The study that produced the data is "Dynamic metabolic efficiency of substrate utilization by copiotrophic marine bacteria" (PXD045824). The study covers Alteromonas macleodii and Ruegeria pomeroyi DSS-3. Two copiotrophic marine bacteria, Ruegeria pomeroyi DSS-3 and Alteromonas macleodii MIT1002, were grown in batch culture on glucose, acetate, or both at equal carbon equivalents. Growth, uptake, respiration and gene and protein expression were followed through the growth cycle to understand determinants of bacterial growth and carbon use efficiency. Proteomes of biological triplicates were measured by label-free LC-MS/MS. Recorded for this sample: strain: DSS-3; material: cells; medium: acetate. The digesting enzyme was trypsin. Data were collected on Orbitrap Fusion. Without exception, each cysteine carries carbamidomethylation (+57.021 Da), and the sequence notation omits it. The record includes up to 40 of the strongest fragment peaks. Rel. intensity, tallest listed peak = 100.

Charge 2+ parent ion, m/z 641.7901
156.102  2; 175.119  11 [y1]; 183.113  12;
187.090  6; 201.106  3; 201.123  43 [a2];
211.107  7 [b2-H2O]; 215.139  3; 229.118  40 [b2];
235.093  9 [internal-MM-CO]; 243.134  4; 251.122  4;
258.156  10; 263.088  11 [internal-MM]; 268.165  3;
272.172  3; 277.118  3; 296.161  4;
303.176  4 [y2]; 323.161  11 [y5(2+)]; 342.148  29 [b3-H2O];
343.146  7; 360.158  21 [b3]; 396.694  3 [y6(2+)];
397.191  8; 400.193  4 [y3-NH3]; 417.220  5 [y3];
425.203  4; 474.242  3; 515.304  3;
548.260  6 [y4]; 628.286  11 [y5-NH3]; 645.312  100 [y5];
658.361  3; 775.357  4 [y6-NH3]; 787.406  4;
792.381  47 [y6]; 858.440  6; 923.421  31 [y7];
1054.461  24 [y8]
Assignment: EVMMFPMNQR, probability 0.99
Mods: none
Precursor mass error: -0.9 ppm
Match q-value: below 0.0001
Protein's organism: Ruegeria pomeroyi